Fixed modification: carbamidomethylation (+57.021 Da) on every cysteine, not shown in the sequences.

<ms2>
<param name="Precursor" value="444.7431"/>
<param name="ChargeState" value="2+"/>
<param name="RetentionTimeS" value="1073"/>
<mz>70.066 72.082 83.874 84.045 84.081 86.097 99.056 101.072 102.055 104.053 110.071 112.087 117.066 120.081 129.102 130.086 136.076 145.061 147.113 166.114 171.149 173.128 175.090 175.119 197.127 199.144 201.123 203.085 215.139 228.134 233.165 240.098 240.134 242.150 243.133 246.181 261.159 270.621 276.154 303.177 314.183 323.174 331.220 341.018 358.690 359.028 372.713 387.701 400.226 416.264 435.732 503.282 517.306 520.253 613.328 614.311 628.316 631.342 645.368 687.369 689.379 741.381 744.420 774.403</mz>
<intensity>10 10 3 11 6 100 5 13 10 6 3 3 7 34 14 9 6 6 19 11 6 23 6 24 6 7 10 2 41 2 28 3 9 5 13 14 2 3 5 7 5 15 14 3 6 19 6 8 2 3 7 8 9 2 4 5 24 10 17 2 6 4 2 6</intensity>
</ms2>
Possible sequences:
1) GSLQNLEK (very high)
Molecular formula: C37H65N11O14 | Calculated monoisotopic mass: 887.4712 Da | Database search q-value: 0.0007 | Protein: V-type proton ATPase subunit C (PSYICH_LOCUS14409, A0A9P0D8M1) | Residues: 210-217 | Organism: Psylliodes chrysocephalus | Measured neutral mass: 887.472 Da | Residues whose order the peaks leave open: G1-S2, N5-L6
Assigned peaks:
mz,ion
84.045,immonium E-H2O
84.081,immonium K-NH3
86.097,immonium L/I
101.072,immonium Q
102.055,immonium E
117.066,a(2)
129.102,y(1)-H2O
130.086,y(1)-NH3
145.061,b(2)
147.113,y(1)
240.134,b(3)-H2O
276.154,y(2)
372.713,y(6) 2+
435.732,precursor-H2O 2+
503.282,y(4)
613.328,b(6)
614.311,y(5)-NH3
631.342,y(5)
744.420,y(6)

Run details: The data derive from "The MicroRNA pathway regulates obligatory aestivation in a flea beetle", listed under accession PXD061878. Taxon: Psylliodes chrysocephalus. Sample conditions: material: whole body, adult females (pool of 4). For digestion, trypsin was used. Acquired on Q Exactive with HCD.